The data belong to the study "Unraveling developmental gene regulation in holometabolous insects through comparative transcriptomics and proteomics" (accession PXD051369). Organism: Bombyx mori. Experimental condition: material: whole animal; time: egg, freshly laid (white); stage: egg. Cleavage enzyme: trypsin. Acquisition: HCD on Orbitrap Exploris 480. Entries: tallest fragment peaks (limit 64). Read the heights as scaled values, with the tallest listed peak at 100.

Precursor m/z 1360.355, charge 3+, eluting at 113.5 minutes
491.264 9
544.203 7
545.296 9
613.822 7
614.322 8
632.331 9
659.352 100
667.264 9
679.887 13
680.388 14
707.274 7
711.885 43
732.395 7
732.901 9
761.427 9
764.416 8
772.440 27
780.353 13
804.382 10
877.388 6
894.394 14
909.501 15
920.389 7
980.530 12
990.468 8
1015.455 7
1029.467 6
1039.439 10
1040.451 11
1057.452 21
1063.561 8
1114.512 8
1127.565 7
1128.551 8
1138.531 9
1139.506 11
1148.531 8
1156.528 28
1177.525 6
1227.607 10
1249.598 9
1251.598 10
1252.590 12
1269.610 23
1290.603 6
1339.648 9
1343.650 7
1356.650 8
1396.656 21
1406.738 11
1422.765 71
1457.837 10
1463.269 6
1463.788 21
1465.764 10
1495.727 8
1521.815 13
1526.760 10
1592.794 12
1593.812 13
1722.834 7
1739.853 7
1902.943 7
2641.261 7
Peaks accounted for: {"y5": 491.26, "y7": 659.35, "y8": 772.44, "y9": 909.50, "y10": 980.53, "y14": 1463.79, "y14++": 732.40, "b8": 1015.46, "b9": 1114.51, "b10": 1227.61, "y14++ iso1": 732.90}
Match: HVC(+57.02)NNLNYVISGINVYNQDADIVPVVM(+57.02)AHLPAGTSAR (toss-up)
Measured neutral mass: 4078.043 Da